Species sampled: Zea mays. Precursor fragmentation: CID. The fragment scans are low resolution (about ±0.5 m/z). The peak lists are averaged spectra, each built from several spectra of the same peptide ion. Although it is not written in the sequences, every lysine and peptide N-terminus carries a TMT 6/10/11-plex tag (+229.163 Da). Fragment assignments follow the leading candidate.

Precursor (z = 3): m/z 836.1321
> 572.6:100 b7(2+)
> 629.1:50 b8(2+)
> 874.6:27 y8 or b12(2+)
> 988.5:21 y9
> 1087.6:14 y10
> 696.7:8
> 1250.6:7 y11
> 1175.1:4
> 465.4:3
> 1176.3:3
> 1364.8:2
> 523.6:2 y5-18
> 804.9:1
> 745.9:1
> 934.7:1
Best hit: KLASVADLYVNDAFGTAHR (90%)
Formula: C107[13C]8H182N28[15N]2O32 | Calculated mass: 2505.3746 Da